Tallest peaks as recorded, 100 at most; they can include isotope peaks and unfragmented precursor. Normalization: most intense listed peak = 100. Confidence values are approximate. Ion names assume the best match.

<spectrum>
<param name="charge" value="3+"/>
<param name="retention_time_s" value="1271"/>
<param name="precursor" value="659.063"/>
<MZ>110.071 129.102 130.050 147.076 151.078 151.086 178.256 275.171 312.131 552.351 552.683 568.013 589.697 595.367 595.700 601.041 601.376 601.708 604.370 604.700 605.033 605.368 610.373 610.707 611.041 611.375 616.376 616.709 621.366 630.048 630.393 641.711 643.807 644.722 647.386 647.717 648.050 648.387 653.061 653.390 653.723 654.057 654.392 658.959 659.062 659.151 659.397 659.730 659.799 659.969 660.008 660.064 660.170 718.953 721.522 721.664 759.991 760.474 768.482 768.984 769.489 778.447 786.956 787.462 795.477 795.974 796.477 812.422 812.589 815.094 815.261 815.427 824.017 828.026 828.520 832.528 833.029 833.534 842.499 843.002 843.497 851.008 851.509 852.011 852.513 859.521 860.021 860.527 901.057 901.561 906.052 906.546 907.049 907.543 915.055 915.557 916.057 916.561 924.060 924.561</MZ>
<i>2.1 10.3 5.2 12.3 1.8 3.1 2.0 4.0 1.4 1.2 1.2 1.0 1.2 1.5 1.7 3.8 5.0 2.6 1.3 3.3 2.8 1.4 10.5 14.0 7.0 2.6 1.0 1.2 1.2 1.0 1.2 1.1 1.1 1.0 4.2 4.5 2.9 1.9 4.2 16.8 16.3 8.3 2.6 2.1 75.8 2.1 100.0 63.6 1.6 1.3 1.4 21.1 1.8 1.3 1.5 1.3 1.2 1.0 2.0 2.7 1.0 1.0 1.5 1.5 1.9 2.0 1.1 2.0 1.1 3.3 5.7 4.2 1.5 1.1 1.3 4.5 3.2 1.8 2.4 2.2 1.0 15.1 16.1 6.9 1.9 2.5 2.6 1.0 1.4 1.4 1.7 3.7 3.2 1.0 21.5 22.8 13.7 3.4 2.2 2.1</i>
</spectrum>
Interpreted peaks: y1 +Q at 147.08, y2 +K at 275.17, y12²⁺ at 768.48, y13²⁺ +K at 832.53, y14²⁺ +H at 901.06, y14³⁺ at 601.04, y15³⁺ +S at 630.05, b3 +SSH at 312.13, b10²⁺ at 621.37, b13²⁺ +FLA at 786.96, b14²⁺ +K at 851.01, b15²⁺ +K at 915.06, y1-NH3 at 130.05, y13-NH3²⁺ at 824.02, b13-NH3²⁺ at 778.45, b14-NH3²⁺ at 842.50, b15-H2O²⁺ at 906.05, b15-NH3²⁺ at 906.55, precursor-H2O³⁺ at 653.06, precursor-NH3³⁺ at 653.39, precursor³⁺ at 659.06, immonium H at 110.07, y14³⁺ M+1 at 601.38, y14³⁺ M+2 at 601.71, precursor-NH3³⁺ M+1 at 653.72, precursor-NH3³⁺ M+2 at 654.06, precursor-NH3³⁺ M+3 at 654.39, precursor³⁺ M+1 at 659.40, precursor³⁺ M+2 at 659.73, y12²⁺ M+1 at 768.98, y12²⁺ M+2 at 769.49, b13²⁺ M+1 at 787.46, y13²⁺ M+1 at 833.03, y13²⁺ M+2 at 833.53, b14-NH3²⁺ M+1 at 843.00, b14-NH3²⁺ M+2 at 843.50, b14²⁺ M+1 at 851.51, b14²⁺ M+2 at 852.01, b14²⁺ M+3 at 852.51, y14²⁺ M+1 at 901.56, b15-NH3²⁺ M+1 at 907.05, b15-NH3²⁺ M+2 at 907.54, b15²⁺ M+1 at 915.56, b15²⁺ M+2 at 916.06, b15²⁺ M+3 at 916.56
Best candidate: SSHKTFRIKRFLAKKQ [very high, 99%]
Chemical formula: C90H151N29O21 | Theoretical neutral mass: 1974.1639 Da | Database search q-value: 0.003 | Source protein: Large ribosomal subunit protein eL39 (RPL39, P62891) | Protein positions: 2-17 | Stretches of unproven order: T5-R10, F11-A13

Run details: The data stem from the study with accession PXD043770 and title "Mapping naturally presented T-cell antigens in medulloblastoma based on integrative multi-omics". Sample source (organism): Homo sapiens. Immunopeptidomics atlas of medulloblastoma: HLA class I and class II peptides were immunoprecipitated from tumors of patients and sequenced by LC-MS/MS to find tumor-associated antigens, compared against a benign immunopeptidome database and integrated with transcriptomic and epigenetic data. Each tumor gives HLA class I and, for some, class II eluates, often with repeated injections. The sample: material: brain tumor tissue; clinical group: medulloblastoma; extract: HLA class II immunoprecipitation (Tü39 and L243). The spectra come from peptides that were not subjected to protease digestion. Mass spectrometer Orbitrap Fusion Lumos, fragmentation HCD.